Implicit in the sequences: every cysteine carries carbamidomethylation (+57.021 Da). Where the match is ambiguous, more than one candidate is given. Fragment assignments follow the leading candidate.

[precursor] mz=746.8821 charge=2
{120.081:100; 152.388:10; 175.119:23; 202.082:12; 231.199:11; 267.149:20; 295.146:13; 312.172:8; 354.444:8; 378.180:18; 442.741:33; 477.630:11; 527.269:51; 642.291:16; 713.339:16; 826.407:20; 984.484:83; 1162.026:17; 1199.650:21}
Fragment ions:
ion	m/z
imm(F)	120.081
y9+	984.484
y4+	527.269
y1+	175.119
a2+	267.149
y7+	826.407
b3-H2O+	378.180
y6+	713.339
y5+	642.291
b2+	295.146
y2+	312.172
ID: FFTISALADSQHR
Probability correct: 99%
PTMs: none; Formula: C67H101N19O20; Theoretical neutral mass: 1491.7470 Da; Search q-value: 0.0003; Precursor neutral mass: 1491.750 Da; Order not shown by the fragments: T3-I4, S5-A6, S10-Q11

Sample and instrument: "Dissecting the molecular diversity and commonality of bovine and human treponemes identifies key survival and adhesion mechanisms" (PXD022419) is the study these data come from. Conditions of this sample: material: cell pellet. Proteins were subjected to digestion with trypsin. The peptides were measured on Q Exactive.